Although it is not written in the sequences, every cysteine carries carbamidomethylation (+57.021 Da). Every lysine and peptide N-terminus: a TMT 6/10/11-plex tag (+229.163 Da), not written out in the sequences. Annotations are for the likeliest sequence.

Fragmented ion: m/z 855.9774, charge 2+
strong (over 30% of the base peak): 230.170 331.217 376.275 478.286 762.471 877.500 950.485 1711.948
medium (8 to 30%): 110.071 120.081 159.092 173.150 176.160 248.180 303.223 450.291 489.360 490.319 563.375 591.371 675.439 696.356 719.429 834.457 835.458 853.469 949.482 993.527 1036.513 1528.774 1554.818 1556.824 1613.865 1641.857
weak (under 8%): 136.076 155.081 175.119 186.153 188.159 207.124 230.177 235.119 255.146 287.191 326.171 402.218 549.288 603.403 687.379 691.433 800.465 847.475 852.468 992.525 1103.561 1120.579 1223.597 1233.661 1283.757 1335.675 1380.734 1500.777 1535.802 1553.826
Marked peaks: Imm-F (120.081) | Imm-W (159.092) | whole tag (230.170) | a(1) (303.223) | b(1) (331.217) | y(1) (376.275) | a(2) (450.291) | b(2) (478.286) | y(2) (489.360) | a(3) (563.375) | b(3) (591.371) | y(3) (675.439) | a(4) (691.433) | b(4) (719.429) | y(4) (762.471) | b(5) (834.457) | y(5) (877.500) | b(6) (949.482) | y(6) (992.525) | b(7) (1036.513) | y(7)-NH3 (1103.561) | y(7) (1120.579) | y(8) (1233.661) | b(9) (1335.675) | y(9) (1380.734)
Putative IDs:
#1 TFLQDN(+0.98)SWIK (prob. 99%)
PTMs: deamidation on N6
Molecular formula: C74[13C]8H125N15[15N]2O22
Calculated monoisotopic mass: 1709.9394 Da
Precursor mass error: +0.5 ppm
Share of listed intensity explained: 57%
Bonds covered: 9 of 9
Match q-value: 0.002
Precursor neutral mass: 1709.940 Da
Residues whose order the peaks leave open: none

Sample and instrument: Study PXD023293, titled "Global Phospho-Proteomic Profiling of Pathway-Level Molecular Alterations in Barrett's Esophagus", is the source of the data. Sample origin: Homo sapiens. Conditions of this sample: material: esophageal biopsy; multiplexed: Barrett's esophagus, paired adjacent normal and non-Barrett's control biopsies. For digestion, trypsin was used. Data were collected on Q Exactive HF-X. The peak lists were processed by MaxQuant, which moves fragments of known charge to their 1+ m/z.